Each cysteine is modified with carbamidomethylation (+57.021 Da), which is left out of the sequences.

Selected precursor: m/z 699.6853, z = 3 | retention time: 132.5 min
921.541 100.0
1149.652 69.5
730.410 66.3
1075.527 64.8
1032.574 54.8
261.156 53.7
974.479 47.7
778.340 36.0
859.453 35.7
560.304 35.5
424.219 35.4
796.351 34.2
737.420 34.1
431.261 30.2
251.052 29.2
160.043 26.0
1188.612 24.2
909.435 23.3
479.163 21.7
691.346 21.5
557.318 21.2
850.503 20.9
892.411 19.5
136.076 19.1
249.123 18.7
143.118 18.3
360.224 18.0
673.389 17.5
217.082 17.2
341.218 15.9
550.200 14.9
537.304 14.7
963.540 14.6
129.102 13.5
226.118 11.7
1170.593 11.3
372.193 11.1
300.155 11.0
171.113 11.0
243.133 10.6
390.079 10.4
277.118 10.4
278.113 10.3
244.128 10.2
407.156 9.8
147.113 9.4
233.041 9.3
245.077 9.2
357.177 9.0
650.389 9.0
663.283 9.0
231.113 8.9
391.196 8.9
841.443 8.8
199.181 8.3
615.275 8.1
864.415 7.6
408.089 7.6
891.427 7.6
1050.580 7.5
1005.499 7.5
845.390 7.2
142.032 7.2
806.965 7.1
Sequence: EFLENYLLTDEGLEAVNK
Assignment confidence: confident, 99%
Theoretical neutral mass: 2096.0314 Da
Backbone bonds with an ion: 13 of 17
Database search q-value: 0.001
Protein: Maltose/maltodextrin-binding periplasmic protein (malE, P0AEX9)
Annotated peaks:
  129.102 y1-H2O
  136.076 imm(Y)
  143.118 int GL-CO
  147.113 y1
  171.113 int GL
  217.082 int TD
  243.133 int LE
  244.128 y2-NH3
  245.077 int DE
  249.123 a2
  261.156 y2
  277.118 b2
  278.113 int NY
  300.155 int EGL
  357.177 int LEN
  360.224 y3
  372.193 b3-H2O
  391.196 int NYL
  407.156 int ENY
  431.261 y4
  560.304 y5
  615.275 b5-H2O
  673.389 y6
  730.410 y7
  778.340 b6-H2O
  796.351 b6
  841.443 y8-H2O
  859.453 y8
  891.427 b7-H2O
  892.411 b7-NH3
  909.435 b7
  974.479 y9
  1005.499 b8-NH3
  1075.527 y10
  1170.593 y11-H2O
  1188.612 y11

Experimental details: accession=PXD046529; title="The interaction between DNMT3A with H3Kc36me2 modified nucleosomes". The sample under study is from Homo sapiens. Cross-linking mass spectrometry of recombinant DNMT3A1 (residues 1-427) bound to H3Kc36me2-modified nucleosomes, to map the interfaces between the methyltransferase and the nucleosome. All runs come from one cross-linked complex and are repeat injections or replicates, with no condition groups. Experimental condition: material: recombinant DNMT3A1 (1-427) in complex with H3Kc36me2 nucleosomes; treatment: EDC/sulfo-NHS cross-linking; extract: gel bands above DNMT3A1 1-427, tryptic digest. Proteins were digested with trypsin. The peptides were measured on Orbitrap Fusion Lumos.